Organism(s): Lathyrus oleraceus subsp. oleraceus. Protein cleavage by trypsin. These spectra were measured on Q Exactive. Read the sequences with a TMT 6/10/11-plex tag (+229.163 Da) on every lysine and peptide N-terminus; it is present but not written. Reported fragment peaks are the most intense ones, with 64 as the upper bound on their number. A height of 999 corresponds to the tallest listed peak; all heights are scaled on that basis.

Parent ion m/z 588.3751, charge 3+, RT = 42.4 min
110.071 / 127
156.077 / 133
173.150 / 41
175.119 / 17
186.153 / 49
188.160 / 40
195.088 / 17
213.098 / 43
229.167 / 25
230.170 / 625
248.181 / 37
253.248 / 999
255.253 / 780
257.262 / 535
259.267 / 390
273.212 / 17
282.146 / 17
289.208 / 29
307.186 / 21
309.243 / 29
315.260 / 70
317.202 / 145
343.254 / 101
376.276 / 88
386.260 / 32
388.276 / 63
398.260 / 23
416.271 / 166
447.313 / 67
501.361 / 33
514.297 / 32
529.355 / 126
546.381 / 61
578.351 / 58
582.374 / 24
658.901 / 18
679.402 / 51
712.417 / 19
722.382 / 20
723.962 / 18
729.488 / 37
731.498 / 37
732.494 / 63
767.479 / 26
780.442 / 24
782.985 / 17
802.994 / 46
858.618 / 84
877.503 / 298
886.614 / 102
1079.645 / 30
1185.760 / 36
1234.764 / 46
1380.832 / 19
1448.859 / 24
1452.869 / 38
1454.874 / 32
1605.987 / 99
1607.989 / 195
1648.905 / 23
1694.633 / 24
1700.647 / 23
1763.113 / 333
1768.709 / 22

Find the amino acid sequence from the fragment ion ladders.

The precursor is at m/z 588.3751, its charge is 3+, and its neutral mass is 1762.103 Da.

We read the y series from the C-terminus, starting from water plus a proton (19.018):
y1 376.276: +357.258 = K(+229.16)
y2 447.313: +71.037 = A
y3 578.351: +131.038 = M
y4 679.402: +101.051 = T
y5 780.442: +101.040 = T
y6 877.503: +97.061 = P
y7 1234.764: +357.261 = K(+229.16)
From the final y ion to the full peptide (MH+): 528.35 = a gap, left open

b series read N-terminus first; origin at a proton (1.007):
b1 317.202: +316.195 = S with the terminal +229.16
b2 416.271: +99.069 = V
b3 529.355: +113.084 = L/I
b4 886.614: +357.259 = K(+229.16)
b? 1185.760: +299.146 = possibly L/I + W
From the end of the b ladder to the whole peptide (MH+, less water): 559.34 = a gap, left open

SVIKPTTMAK matches; calculated mass 1762.100 Da. The masses do not tell L from I, so that choice is not read from the ladders.

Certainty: firm
Peak labels:
m/z 376.276: y1 +K
m/z 447.313: y2 +A
m/z 578.351: y3 +M
m/z 679.402: y4 +T
m/z 780.442: y5 +T
m/z 877.503: y6 +P
m/z 1234.764: y7 +K
m/z 723.962: y9++ +VI
m/z 317.202: b1 +S
m/z 416.271: b2 +V
m/z 529.355: b3 +I
m/z 886.614: b4 +K
m/z 1185.760: b7 +PTT
m/z 658.901: b8++ +M
m/z 398.260: b2-H2O
m/z 289.208: a1
m/z 388.276: a2
m/z 501.361: a3
m/z 858.618: a4
m/z 582.374: parent-H2O+++
m/z 1763.113: parent
m/z 230.170: whole tag